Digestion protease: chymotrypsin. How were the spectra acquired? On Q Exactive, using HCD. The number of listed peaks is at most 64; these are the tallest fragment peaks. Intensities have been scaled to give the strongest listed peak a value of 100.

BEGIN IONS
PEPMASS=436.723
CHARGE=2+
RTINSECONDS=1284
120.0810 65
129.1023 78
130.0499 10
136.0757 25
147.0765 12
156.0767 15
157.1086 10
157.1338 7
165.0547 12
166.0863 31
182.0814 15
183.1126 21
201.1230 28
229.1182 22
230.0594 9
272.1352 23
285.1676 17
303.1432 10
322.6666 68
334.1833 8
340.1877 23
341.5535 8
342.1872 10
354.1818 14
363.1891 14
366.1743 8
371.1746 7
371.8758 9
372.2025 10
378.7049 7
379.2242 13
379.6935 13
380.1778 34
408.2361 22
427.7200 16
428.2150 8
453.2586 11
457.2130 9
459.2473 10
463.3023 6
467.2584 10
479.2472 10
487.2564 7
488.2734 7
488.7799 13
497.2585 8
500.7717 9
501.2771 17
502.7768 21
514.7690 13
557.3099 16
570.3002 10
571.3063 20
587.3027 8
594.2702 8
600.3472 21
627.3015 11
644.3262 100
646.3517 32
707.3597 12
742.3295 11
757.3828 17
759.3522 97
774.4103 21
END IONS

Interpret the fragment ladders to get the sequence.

At charge 2+, a precursor m/z of 436.723 gives a neutral mass of 871.431 Da.

y fragments, read from the C-terminus, starting with one water and one proton (19.018):
y1 166.0863: +147.0685 = F
y2 303.1432: +137.0569 = H
y3 459.2473: +156.1041 = R
y4 587.3027: +128.0554 = Q
y5 644.3262: +57.0235 = G
y6 759.3522: +115.0260 = D
From the last y ion to the intact peptide (MH+): 113.09 = L/I

b ions read from the N-terminal end; the starting point is a proton (1.007):
b2 229.1182: +228.1109 = perhaps D + L/I, or E + V, or M + P (order unknown)
b ion 570.3002: +341.1820 = a gap, left open
b ion 707.3597: +137.0595 = H
Between the last b ion and the whole peptide (MH+ - H2O): 147.07 = F

With a calculated mass of 871.430 Da, LDGQRHF is the matched peptide. Telling L from I takes more than these masses.

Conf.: 0.99
Interpreted peaks:
* 120.0810 = F immonium
* 166.0863 = y1+
* 201.1230 = a2+
* 229.1182 = b2+
* 285.1676 = int. QR
* 303.1432 = y2+
* 322.6666 = y5++
* 342.1872 = int. GQR
* 354.1818 = b6++
* 371.1746 = y6-H2O++
* 380.1778 = y6++
* 427.7200 = p-H2O++
* 428.2150 = p-NH3++
* 457.2130 = int. DGQR
* 459.2473 = y3+
* 479.2472 = int. GQRH
* 570.3002 = b5+
* 587.3027 = y4+
* 627.3015 = y5-NH3+
* 644.3262 = y5+
* 707.3597 = b6+
* 742.3295 = y6-NH3+
* 759.3522 = y6+